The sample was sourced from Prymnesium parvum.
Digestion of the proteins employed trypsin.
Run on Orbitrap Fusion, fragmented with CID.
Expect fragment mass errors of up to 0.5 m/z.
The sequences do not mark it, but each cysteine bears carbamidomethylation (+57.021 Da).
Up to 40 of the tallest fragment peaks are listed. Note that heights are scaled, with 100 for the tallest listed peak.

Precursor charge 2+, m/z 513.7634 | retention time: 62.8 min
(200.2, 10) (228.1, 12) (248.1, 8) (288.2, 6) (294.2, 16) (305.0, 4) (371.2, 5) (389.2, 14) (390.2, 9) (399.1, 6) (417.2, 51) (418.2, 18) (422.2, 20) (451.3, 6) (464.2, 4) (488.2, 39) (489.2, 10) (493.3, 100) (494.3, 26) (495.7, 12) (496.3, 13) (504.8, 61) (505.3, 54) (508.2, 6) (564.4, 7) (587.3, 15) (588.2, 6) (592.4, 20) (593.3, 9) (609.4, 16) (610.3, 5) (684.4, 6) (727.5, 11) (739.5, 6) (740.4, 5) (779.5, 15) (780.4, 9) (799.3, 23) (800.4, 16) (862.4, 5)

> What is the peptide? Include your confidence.
EGTFVAQFK
Probability: 0.99

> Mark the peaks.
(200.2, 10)[none] (228.1, 12)[none] (248.1, 8)[none] (288.2, 6)[b3] (294.2, 16)[y2] (305.0, 4)[none] (371.2, 5)[none] (389.2, 14)[none] (390.2, 9)[none] (399.1, 6)[none] (417.2, 51)[b4-H2O] (418.2, 18)[b4-H2O isotope] (422.2, 20)[y3] (451.3, 6)[none] (464.2, 4)[none] (488.2, 39)[none] (489.2, 10)[none] (493.3, 100)[y4] (494.3, 26)[y4 isotope] (495.7, 12)[none] (496.3, 13)[none] (504.8, 61)[precursor-H2O++] (505.3, 54)[none] (508.2, 6)[none] (564.4, 7)[none] (587.3, 15)[b6-H2O] (588.2, 6)[b6-H2O isotope] (592.4, 20)[y5] (593.3, 9)[y5 isotope] (609.4, 16)[none] (610.3, 5)[none] (684.4, 6)[none] (727.5, 11)[none] (739.5, 6)[y6] (740.4, 5)[none] (779.5, 15)[none] (780.4, 9)[none] (799.3, 23)[none] (800.4, 16)[none] (862.4, 5)[b8-H2O]